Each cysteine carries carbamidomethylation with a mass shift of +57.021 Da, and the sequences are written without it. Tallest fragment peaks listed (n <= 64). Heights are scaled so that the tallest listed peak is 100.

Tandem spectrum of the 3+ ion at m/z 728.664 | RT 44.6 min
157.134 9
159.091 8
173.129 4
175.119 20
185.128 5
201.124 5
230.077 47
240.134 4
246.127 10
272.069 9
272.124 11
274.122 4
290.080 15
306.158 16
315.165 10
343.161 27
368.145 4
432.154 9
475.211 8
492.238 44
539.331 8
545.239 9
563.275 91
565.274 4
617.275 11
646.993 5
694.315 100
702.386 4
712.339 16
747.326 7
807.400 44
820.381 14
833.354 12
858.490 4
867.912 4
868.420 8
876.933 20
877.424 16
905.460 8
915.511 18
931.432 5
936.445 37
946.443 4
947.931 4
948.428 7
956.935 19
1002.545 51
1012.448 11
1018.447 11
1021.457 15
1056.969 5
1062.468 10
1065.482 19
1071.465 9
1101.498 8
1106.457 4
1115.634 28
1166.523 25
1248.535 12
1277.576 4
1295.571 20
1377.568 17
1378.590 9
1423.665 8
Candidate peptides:
1. AAECLSEKETEELMAWMR [very high]
Modifications: only the fixed ones
Calculated monoisotopic mass: 2182.9697 Da
Source protein: Heat shock protein 75 kDa, mitochondrial (TRAP1, Q12931)
Position in protein: 570-587
Measured neutral mass: 2182.970 Da
Residues whose order the peaks leave open: S6-E7
Ion assignments:
157.134 9 ?
159.091 8 W immonium
173.129 4 internal-LS-CO
175.119 20 y1
185.128 5 ?
201.124 5 internal-LS
230.077 47 ?
240.134 4 ?
246.127 10 internal-CL-CO
272.069 9 internal-EC-H2O
272.124 11 b3
274.122 4 internal-CL
290.080 15 internal-EC
306.158 16 y2
315.165 10 ?
343.161 27 ?
368.145 4 ?
432.154 9 b4
475.211 8 y3-NH3
492.238 44 y3
539.331 8 ?
545.239 9 b5
563.275 91 y4
565.274 4 ?
617.275 11 ?
646.993 5 ?
694.315 100 y5
702.386 4 ?
712.339 16 y11++
747.326 7 ?
807.400 44 y6
820.381 14 y13++
833.354 12 ?
858.490 4 ?
867.912 4 y14-H2O++
868.420 8 y14-H2O++ isotope
876.933 20 ?
877.424 16 ?
905.460 8 ?
915.511 18 ?
931.432 5 ?
936.445 37 y7
946.443 4 ?
947.931 4 y15-H2O++
948.428 7 y15-NH3++
956.935 19 y15++
1002.545 51 ?
1012.448 11 y16-H2O++
1018.447 11 b9
1021.457 15 y16++
1056.969 5 y17++
1062.468 10 ?
1065.482 19 y8
1071.465 9 ?
1101.498 8 b10-H2O
1106.457 4 ?
1115.634 28 ?
1166.523 25 y9
1248.535 12 b11
1277.576 4 y10-H2O
1295.571 20 y10
1377.568 17 b12
1378.590 9 ?
1423.665 8 y11

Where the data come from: Organism(s): Homo sapiens. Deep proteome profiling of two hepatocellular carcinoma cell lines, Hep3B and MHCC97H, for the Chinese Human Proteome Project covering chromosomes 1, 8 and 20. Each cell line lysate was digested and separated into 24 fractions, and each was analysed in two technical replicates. Experimental condition: run type: fraction series; strain: Hep3B; material: cells; health: hepatocellular carcinoma; method: Q Exactive, data-dependent LC-MS/MS; fraction: fraction 5. The fragments were produced by HCD.